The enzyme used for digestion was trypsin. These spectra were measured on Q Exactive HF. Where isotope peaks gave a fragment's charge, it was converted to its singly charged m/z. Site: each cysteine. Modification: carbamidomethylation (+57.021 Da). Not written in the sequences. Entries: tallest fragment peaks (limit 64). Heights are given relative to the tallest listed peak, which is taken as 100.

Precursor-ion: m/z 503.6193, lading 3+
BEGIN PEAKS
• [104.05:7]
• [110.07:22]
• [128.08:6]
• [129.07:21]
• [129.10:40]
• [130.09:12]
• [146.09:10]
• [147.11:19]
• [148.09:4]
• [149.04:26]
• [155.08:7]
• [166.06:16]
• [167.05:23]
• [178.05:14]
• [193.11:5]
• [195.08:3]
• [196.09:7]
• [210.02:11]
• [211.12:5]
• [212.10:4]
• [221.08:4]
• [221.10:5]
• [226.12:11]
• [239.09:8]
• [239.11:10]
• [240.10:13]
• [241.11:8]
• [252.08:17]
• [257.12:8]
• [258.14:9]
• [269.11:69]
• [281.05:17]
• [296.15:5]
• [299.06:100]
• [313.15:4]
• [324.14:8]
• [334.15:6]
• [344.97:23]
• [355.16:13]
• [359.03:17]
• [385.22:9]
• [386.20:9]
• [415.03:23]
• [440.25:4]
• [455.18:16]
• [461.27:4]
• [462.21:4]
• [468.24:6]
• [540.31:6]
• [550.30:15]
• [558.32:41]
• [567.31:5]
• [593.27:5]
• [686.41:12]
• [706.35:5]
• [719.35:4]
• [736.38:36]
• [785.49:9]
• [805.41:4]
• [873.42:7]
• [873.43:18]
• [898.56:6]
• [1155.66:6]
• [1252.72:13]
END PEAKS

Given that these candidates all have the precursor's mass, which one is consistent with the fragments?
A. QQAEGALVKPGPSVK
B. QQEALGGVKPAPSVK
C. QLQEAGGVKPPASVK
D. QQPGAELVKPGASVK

It is D, QQPGAELVKPGASVK.

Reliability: secure, 99%
Annotation: 147.11 = y1, 461.27 = y5, 558.32 = y6, 686.41 = y7, 785.49 = y8, 898.56 = y9, 1155.66 = y12, 1252.72 = y13, 257.12 = b2, 129.10 = y1-H2O, 130.09 = y1-NH3, 540.31 = y6-H2O, 239.11 = b2-H2O, 240.10 = b2-NH3, 593.27 = b6-H2O, 706.35 = b7-H2O, 805.41 = b8-H2O